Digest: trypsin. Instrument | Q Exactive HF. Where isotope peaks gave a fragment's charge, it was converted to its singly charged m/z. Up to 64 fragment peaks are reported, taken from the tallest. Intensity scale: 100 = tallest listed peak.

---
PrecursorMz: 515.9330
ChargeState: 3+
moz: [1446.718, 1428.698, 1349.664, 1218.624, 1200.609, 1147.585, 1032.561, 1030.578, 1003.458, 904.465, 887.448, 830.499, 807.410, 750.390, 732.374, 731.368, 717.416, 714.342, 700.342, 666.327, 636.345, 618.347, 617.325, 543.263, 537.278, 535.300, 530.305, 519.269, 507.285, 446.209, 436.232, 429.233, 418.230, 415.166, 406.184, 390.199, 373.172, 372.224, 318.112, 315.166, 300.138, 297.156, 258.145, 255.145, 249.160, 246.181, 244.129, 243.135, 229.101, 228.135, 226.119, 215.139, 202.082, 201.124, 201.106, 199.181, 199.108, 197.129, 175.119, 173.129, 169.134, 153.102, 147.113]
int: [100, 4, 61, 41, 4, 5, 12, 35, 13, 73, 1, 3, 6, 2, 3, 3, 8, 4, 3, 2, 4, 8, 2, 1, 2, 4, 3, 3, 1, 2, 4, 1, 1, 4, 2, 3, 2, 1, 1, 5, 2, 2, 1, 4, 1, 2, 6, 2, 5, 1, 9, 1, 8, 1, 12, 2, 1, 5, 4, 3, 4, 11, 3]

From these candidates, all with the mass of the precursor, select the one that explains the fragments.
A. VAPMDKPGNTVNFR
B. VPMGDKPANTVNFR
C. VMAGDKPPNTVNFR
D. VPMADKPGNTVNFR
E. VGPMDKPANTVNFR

Option D. b and y ions that find a matching peak: 10 for A, 9 for B, 6 for C, 13 for D and 6 for E.

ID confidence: 99%
Assigned peaks: 1446.718 -> y13, 904.465 -> y8, 1349.664 -> y12, 1218.624 -> y11, 201.106 -> PM-CO internal, 1032.561 -> y9, 807.410 -> y7, 244.129 -> DK internal, 229.101 -> PM internal, 1147.585 -> y10, 315.166 -> ADK internal, 197.129 -> b2, 415.166 -> PMAD internal, 436.232 -> y3, 535.300 -> y4, 175.119 -> y1, 169.134 -> a2, 1200.609 -> y11-H2O, 636.345 -> y5, 1428.698 -> y13-H2O, 173.129 -> TV-CO internal, 732.374 -> y6-H2O, 750.390 -> y6, 446.209 -> MADK internal, 300.138 -> PMA internal, 666.327 -> y12-H2O²⁺, 201.124 -> TV internal, 543.263 -> PMADK internal, 318.112 -> MAD internal